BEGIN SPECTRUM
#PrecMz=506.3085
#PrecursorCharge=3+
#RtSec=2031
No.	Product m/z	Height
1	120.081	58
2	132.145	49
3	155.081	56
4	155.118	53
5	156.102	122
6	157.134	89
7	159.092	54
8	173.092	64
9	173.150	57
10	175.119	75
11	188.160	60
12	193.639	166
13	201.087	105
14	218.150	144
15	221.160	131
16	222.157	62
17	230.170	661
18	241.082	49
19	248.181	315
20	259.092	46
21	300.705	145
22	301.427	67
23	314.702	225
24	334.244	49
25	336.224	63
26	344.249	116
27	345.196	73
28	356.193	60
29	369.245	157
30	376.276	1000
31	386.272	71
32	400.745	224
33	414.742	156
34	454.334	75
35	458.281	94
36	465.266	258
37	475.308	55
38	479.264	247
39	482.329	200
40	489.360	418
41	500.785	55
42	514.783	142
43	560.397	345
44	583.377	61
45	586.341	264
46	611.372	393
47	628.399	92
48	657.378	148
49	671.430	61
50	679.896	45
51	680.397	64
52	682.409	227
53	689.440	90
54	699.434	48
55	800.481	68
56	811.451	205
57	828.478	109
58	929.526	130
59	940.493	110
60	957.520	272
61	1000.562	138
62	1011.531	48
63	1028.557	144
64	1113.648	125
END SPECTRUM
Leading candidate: [TMT6plex]-RIEAEEAIK[TMT6plex], 99%
PTMs: a TMT 6/10/11-plex tag on the N-terminus and a TMT 6/10/11-plex tag on K9 | Elemental formula: C61[13C]8H119N15[15N]2O20 | Share of listed intensity explained: 63% | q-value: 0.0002 | Observed mass: 1515.904 Da
Fragment ions: 173.092 is internal-EA-CO | 193.639 is b1 2+ | 201.087 is internal-EA | 230.170 is whole tag | 241.082 is internal-EE-H2O | 259.092 is internal-EE | 314.702 is b3 2+ | 376.276 is y1 | 386.272 is b1 | 414.742 is b5 2+ | 479.264 is b6 2+ | 482.329 is b2-NH3 | 489.360 is y2 | 514.783 is b7 2+ | 560.397 is y3 | 611.372 is b3-NH3 | 628.399 is b3 | 671.430 is y4-H2O | 682.409 is b4-NH3 | 689.440 is y4 | 699.434 is b4 | 800.481 is a5 | 811.451 is b5-NH3 | 828.478 is b5 | 929.526 is a6 | 940.493 is b6-NH3 | 957.520 is b6 | 1000.562 is a7 | 1011.531 is b7-NH3 | 1028.557 is b7

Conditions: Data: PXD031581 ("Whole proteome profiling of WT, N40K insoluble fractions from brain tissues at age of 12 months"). The sample material stems from Mus musculus. The sample: run type: fraction series; material: hippocampus; time: 12 months of age; extract: RIPA-insoluble fraction (8 M urea, 2% SDS); tmt mix: wild type and N40K transgenic; fraction: 33. The protease used was trypsin. Tandem mass spectra were obtained on Q Exactive HF by means of HCD fragmentation.